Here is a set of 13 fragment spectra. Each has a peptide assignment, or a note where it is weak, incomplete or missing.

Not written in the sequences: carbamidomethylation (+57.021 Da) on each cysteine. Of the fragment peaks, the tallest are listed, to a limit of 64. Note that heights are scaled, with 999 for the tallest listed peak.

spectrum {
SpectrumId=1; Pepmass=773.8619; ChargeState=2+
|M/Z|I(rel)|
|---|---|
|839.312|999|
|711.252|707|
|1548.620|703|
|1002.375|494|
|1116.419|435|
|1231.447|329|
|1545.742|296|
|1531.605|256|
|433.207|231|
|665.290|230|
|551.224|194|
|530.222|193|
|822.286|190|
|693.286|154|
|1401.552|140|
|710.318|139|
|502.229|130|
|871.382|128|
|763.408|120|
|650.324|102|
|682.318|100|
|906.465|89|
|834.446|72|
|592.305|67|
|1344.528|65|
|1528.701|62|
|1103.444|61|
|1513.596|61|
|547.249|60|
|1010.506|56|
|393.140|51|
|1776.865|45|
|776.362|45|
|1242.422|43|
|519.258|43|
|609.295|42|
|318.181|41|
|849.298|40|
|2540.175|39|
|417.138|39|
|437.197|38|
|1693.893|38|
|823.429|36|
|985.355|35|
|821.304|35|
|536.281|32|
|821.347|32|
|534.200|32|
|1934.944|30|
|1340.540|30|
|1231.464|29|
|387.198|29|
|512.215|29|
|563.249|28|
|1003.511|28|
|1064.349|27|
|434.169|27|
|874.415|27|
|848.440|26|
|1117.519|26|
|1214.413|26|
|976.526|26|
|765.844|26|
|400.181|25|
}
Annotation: y4+ (536.281) | y5+ (650.324) | y6+ (763.408) | y7+ (834.446) | y10+ (1117.519) | y4-NH3+ (519.258) | y12-NH3++ (665.290)
Suggested sequence: SLDNN[-17.0265]GEALNNFQK
Estimated confidence: less likely, 20%
Other contenders: SLDN[-17.0265]NGEALNNFQK, less likely, 15%; anything else, more likely than not, 65%

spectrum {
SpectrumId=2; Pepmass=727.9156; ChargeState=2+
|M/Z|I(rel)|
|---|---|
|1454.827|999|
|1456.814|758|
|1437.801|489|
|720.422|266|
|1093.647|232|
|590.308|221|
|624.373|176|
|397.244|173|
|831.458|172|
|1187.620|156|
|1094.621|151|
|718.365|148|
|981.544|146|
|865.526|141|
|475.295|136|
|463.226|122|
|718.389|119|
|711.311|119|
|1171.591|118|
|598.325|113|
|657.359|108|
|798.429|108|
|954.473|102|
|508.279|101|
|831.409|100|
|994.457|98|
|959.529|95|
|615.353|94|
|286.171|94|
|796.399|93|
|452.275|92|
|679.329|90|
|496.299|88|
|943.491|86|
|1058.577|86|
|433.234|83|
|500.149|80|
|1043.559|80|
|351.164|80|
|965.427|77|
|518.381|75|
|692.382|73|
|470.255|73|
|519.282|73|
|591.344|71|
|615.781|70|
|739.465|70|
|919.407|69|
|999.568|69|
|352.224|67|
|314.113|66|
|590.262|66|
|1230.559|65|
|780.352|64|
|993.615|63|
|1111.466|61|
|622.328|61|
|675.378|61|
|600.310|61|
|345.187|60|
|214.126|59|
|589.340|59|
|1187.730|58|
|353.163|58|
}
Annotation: y4+ (475.295) | y5+ (590.308) | y6+ (718.365) | y7+ (831.458) | y8+ (959.529) | y9+ (1058.577) | y10+ (1187.620) | b3+ (397.244) | b5+ (624.373) | b7+ (865.526) | b6-NH3+ (720.422) | p+ (1454.827)
Suggested sequence: [+26.0157]-KLEVQLQDLQSK
Estimated confidence: less likely, 25%
Other contenders: anything else, more likely than not, 75%

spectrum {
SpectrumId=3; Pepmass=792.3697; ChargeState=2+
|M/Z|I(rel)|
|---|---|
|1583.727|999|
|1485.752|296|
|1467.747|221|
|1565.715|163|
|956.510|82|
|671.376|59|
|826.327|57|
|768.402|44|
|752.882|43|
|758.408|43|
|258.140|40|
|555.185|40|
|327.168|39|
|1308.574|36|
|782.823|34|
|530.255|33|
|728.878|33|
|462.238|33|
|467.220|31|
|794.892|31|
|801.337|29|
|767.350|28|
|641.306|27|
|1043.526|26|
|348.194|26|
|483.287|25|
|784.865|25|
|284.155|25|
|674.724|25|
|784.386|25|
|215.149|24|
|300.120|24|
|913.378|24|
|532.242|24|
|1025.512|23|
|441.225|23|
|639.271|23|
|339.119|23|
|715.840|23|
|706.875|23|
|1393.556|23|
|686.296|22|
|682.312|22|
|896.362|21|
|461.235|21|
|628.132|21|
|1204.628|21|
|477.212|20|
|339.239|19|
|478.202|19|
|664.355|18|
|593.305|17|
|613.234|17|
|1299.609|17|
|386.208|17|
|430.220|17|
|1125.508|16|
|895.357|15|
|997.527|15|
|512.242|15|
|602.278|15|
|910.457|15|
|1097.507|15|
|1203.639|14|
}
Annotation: y6+ (671.376) | y7+ (758.408) | y9+ (956.510) | b5+ (461.235) | b8+ (826.327) | b9+ (913.378) | b13+ (1308.574) | b4-H2O+ (386.208) | b6-H3PO4+ (530.255) | b9-H2O+ (895.357) | b11-H3PO4+ (1025.512)
Suggested sequence: KSSTGS[+79.9663]PTSPINAEK
Estimated confidence: less likely, 25%
Other contenders: KSS[+79.9663]TGSPTSPINAEK, less likely, 25%; KS[+79.9663]STGSPTSPINAEK, less likely, 25%; KSST[+79.9663]GSPTSPINAEK, less likely, 10%

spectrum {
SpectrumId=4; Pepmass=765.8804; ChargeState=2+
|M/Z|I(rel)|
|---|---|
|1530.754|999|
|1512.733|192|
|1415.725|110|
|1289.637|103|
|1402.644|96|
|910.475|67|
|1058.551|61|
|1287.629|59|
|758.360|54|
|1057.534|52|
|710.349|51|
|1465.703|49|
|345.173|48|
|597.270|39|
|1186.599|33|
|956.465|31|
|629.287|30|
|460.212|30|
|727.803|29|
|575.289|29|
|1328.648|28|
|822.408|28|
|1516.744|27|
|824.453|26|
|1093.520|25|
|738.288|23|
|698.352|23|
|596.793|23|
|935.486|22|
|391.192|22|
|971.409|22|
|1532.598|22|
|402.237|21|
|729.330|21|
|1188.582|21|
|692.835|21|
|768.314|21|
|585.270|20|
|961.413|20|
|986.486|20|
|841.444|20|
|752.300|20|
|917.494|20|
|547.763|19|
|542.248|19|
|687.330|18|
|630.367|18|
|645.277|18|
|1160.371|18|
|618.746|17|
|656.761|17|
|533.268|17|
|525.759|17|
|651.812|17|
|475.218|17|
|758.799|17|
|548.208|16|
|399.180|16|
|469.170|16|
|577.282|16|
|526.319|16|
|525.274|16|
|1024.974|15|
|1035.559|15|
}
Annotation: no ion series assigned
Suggested sequence: unknown

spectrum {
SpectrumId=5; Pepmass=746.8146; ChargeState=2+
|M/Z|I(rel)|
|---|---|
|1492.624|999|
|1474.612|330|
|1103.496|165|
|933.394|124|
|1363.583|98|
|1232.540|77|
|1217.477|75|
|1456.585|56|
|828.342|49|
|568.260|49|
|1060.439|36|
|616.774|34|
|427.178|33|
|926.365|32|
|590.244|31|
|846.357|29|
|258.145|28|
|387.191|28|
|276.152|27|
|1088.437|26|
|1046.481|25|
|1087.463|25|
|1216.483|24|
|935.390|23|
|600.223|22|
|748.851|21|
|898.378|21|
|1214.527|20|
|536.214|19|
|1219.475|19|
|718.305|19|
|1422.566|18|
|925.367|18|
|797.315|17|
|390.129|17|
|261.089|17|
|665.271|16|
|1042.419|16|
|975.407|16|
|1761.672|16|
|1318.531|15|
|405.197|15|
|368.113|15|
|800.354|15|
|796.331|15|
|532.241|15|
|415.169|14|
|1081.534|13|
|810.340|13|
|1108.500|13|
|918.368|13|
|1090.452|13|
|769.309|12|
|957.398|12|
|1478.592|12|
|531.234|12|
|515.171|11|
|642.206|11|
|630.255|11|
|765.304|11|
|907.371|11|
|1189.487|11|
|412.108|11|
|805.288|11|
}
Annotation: no ion series assigned
Suggested sequence: unassigned

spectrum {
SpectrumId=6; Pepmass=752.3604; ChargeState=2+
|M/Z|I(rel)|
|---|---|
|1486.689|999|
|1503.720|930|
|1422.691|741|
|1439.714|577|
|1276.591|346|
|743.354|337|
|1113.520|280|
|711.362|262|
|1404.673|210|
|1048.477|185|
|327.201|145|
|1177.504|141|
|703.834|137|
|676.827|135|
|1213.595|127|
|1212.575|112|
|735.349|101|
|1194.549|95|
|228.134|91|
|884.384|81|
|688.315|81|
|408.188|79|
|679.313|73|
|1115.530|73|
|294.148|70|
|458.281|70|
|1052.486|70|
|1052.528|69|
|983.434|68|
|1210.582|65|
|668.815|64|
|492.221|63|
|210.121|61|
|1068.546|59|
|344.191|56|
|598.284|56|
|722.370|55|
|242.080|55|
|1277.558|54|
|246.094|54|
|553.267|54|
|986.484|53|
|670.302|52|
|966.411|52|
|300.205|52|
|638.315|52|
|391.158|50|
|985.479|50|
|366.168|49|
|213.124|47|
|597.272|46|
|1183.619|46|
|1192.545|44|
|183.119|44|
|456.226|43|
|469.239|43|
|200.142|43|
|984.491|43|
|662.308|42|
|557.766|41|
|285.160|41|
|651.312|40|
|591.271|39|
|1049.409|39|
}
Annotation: y2+ (294.148) | y3+ (408.188) | y9+ (1048.477) | y10+ (1177.504) | y11+ (1276.591) | b2+ (228.134) | b3+ (327.201) | b8+ (884.384) | b9+ (983.434) | b11+ (1210.582) | y3-CH4SO+ (344.191) | y3-NH3+ (391.158) | y10-CH4SO+ (1113.520) | y12-H2O++ (679.313) | b2-H2O+ (210.121) | b6-NH3+ (553.267) | b9-NH3+ (966.411) | b11-H2O+ (1192.545) | a2+ (200.142) | p-H2O++ (743.354) | p+ (1503.720)
Suggested sequence: QVVEGGYEVLNM[+15.9949]K, carrying a sodium ion in place of a proton (+21.982 Da) at an undetermined site
Estimated confidence: highly likely, 90%
From protein: L-lactate dehydrogenase C chain (Ldhc, P00342)

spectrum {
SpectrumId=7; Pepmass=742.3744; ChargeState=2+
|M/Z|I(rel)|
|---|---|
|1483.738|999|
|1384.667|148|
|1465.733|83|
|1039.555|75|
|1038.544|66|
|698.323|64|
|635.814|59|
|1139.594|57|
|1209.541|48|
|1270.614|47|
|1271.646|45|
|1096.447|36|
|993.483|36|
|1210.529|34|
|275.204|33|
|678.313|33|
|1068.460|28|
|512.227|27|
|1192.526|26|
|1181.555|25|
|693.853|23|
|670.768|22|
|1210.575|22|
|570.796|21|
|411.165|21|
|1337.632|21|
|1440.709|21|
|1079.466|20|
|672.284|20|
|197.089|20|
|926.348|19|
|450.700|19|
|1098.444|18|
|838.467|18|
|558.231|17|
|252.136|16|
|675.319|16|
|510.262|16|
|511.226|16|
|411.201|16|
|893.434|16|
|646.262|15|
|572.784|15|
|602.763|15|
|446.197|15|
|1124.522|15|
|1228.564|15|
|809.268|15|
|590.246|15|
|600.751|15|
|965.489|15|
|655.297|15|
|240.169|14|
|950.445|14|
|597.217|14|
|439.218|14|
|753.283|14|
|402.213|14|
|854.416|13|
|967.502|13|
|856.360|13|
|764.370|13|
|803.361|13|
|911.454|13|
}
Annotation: y2+ (275.204) | y7+ (838.467) | y8+ (967.502) | y9+ (1038.544) | y10+ (1139.594) | y11+ (1270.614) | y11++ (635.814) | y12+ (1384.667) | b4+ (446.197) | b8+ (926.348) | b10+ (1096.447) | b11+ (1209.541) | b12+ (1337.632) | b2-NH3+ (197.089) | b11-NH3+ (1192.526) | a10+ (1068.460) | p+ (1483.738) | y9+ 13C (1039.555)
Suggested sequence: VNMTAEEEGLLKK + a sodium ion in place of a proton (+21.982 Da) (site open)
Estimated confidence: highly likely, 90%
From protein: L-lactate dehydrogenase C chain (Ldhc, P00342)

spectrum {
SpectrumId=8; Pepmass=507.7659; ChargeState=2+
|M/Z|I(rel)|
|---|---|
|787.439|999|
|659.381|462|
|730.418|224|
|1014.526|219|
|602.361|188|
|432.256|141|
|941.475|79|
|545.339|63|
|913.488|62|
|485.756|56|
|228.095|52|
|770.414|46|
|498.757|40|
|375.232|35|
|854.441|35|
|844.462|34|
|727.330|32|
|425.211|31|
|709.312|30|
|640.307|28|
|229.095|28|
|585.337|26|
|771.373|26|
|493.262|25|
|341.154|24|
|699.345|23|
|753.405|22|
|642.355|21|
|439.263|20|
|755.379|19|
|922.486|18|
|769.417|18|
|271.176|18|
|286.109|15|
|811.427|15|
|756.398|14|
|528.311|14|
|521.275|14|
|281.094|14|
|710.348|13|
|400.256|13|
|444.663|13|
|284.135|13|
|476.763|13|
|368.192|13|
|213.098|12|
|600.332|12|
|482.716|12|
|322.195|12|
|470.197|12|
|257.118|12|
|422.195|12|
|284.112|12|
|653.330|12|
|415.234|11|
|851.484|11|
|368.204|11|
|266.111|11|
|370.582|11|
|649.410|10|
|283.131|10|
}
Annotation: y3+ (375.232) | y4+ (432.256) | y5+ (545.339) | y6+ (602.361) | y7+ (659.381) | y8+ (730.418) | y9+ (787.439) | y10+ (844.462) | y11+ (913.488) | b3+ (228.095) | b7+ (470.197) | b9+ (640.307) | b10+ (727.330) | y2-NH3+ (271.176) | y4-NH3+ (415.234) | y5-NH3+ (528.311) | y6-NH3+ (585.337) | y7-NH3+ (642.355) | y9-NH3+ (770.414) | p-H2O++ (498.757) | p+ (1014.526)
Suggested sequence: TS[-18.0106]GGAGGLGSLR
Estimated confidence: more likely than not, 70%
Other contenders: T[-18.0106]SGGAGGLGSLR, less likely, 15%
From protein: Desmin (Des, P31001)

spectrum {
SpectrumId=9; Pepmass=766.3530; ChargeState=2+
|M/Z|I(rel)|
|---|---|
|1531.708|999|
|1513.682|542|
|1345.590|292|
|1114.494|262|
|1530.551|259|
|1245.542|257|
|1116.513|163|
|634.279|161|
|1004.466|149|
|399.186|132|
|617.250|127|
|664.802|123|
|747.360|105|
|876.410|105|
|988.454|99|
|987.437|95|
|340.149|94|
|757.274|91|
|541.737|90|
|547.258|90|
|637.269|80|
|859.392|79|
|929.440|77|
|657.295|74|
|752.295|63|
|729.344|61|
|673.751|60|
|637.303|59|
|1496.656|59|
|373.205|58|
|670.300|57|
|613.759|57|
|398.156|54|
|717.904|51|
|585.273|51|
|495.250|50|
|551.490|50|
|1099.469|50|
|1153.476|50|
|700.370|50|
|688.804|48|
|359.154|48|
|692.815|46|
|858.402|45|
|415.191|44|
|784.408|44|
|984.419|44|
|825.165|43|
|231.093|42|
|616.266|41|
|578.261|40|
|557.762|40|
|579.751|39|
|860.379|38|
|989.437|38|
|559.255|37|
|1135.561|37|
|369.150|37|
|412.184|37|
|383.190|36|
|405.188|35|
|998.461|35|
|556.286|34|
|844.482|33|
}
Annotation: y5+ (634.279) | y6+ (747.360) | y7+ (876.410) | y9+ (1004.466) | y12+ (1345.590) | y3-H2O+ (415.191) | y5-H2O+ (616.266) | y5-NH3+ (617.250) | y6-H2O+ (729.344) | y7-H2O+ (858.402) | y7-NH3+ (859.392) | y8-H2O+ (929.440) | y9-NH3+ (987.437) | y11-H2O++ (613.759) | b4-H2O+ (399.186)
Suggested sequence: SVTEQ[-17.0265]GAELSNEER
Estimated confidence: about even, 40%
Other contenders: anything else, about even, 60%

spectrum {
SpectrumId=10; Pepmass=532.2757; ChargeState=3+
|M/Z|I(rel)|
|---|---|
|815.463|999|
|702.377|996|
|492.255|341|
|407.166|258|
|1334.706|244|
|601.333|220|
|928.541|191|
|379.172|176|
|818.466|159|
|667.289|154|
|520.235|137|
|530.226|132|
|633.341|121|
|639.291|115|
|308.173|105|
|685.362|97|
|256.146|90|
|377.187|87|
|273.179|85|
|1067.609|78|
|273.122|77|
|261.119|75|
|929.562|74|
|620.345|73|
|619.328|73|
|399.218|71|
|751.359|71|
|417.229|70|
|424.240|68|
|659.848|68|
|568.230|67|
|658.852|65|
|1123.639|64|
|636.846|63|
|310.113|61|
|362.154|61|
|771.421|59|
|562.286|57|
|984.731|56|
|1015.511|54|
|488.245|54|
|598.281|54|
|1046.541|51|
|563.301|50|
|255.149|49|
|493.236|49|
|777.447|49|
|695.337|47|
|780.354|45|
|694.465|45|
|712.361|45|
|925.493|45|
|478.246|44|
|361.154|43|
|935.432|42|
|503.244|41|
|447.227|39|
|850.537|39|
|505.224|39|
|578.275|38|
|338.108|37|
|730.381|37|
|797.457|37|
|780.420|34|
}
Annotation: y4+ (488.245) | y5+ (601.333) | y6+ (702.377) | y7+ (815.463) | y8+ (928.541) | y11++ (619.328) | y12+ (1334.706) | b2+ (261.119) | b5+ (530.226) | b6+ (667.289) | b7+ (780.354) | b8++ (447.227) | y2-NH3+ (255.149) | y6-NH3+ (685.362) | y7-H2O+ (797.457) | y12-H2O++ (658.852) | a6+ (639.291) | GHL internal (308.173) | DGH internal (310.113) | PDGH internal (407.166)
Suggested sequence: [+26.0157]-YAPDGHLITLSEPR
Estimated confidence: highly likely, 85%
Other contenders: anything else, less likely, 15%
Error: -6.2 ppm

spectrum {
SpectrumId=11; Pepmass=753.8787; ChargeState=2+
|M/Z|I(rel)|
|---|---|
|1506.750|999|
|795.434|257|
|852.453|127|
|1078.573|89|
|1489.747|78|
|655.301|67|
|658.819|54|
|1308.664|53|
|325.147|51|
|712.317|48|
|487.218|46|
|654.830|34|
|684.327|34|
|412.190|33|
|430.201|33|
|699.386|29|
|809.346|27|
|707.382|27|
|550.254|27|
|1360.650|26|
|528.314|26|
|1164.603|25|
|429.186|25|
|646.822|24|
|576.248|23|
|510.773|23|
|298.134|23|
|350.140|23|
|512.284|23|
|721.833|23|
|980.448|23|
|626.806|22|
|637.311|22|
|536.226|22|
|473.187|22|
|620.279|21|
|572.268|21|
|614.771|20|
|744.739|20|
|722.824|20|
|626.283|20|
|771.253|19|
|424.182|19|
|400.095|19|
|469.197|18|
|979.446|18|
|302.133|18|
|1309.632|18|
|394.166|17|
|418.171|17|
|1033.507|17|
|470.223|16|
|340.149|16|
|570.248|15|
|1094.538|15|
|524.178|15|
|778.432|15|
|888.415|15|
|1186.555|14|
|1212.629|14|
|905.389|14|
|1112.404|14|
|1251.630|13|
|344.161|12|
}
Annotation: y5+ (528.314) | y8+ (795.434) | y9+ (852.453) | y11++ (510.773) | y13+ (1164.603) | y14+ (1251.630) | y15+ (1308.664) | y15++ (654.830) | b5+ (430.201) | b6+ (487.218) | b8+ (655.301) | b9+ (712.317) | b12+ (979.446) | b16+ (1360.650) | b4-H2O+ (325.147) | b5-H2O+ (412.190) | b6-H2O+ (469.197) | b14-H2O+ (1186.555) | a9+ (684.327) | p+ (1506.750)
Suggested sequence: PTGSSGPAGPP[+15.9949]GPQGVK
Estimated confidence: more likely than not, 70%
Other contenders: anything else, less likely, 30%

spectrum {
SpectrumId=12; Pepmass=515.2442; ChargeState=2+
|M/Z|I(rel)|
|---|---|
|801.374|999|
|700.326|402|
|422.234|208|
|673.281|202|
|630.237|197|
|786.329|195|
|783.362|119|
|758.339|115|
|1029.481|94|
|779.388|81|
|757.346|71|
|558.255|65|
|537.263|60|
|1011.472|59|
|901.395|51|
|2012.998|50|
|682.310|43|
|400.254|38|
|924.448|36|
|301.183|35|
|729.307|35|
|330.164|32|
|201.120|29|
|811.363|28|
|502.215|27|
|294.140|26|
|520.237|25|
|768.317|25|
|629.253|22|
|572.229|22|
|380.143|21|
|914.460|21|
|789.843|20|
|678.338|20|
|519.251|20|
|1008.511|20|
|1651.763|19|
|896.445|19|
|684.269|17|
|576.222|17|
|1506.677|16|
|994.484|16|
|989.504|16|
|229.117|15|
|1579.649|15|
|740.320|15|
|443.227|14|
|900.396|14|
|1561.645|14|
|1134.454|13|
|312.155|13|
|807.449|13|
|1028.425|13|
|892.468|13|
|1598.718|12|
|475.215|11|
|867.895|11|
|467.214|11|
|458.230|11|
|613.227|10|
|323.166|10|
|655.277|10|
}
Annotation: y3+ (301.183) | y4+ (400.254) | y5+ (537.263) | y6+ (700.326) | y7+ (801.374) | y8+ (914.460) | b2+ (229.117) | b3+ (330.164) | b5+ (630.237) | b6+ (729.307) | b7+ (786.329) | y5-H2O+ (519.251) | y5-NH3+ (520.237) | y6-H2O+ (682.310) | y7-H2O+ (783.362) | y8-H2O+ (896.445) | b3-H2O+ (312.155) | b4-H2O+ (475.215) | b7-H2O+ (768.317) | a2+ (201.120) | p+ (1029.481)
Suggested sequence: DLTYDVGPK + a sodium ion in place of a proton (+21.982 Da) (site open)
Estimated confidence: highly likely, 90%
From protein: Cysteine-rich secretory protein 1 (Crisp1, Q03401)

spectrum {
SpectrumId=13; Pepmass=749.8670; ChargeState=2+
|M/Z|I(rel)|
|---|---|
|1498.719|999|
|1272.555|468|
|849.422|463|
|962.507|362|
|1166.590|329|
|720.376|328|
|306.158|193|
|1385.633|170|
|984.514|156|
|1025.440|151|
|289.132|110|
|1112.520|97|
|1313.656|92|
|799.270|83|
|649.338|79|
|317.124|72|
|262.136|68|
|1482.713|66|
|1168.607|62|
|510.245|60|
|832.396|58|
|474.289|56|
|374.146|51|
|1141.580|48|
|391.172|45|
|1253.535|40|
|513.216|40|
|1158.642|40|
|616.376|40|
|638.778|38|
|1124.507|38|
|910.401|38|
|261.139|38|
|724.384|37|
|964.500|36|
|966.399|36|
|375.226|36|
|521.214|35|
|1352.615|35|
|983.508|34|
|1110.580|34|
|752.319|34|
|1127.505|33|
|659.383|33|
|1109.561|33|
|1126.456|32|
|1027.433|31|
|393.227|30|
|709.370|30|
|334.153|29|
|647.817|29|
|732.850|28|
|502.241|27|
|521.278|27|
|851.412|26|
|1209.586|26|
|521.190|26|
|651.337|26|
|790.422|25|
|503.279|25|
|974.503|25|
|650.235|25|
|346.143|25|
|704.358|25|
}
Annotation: y2+ (262.136) | y3+ (375.226) | y4+ (474.289) | y6+ (724.384) | y9+ (1112.520) | y10+ (1272.555) | y11+ (1385.633) | b8+ (1025.440) | b9+ (1124.507) | b11+ (1352.615) | p+ (1498.719)
Suggested sequence: LICCDILDVLDK plus a sodium ion in place of a proton (+21.982 Da), site not determined
Estimated confidence: highly likely, 90%
From protein: 14-3-3 protein epsilon (Ywhae, P62259)

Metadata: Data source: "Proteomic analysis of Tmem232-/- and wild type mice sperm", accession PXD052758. The sample was prepared from Mus musculus. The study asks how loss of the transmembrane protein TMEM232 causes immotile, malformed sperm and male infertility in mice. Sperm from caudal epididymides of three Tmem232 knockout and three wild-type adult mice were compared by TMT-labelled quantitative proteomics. Cleavage enzyme: trypsin. Analysis was carried out on timsTOF Pro. These are deconvoluted peaks, so an ion of higher charge, the precursor included, can appear at its 1+ m/z.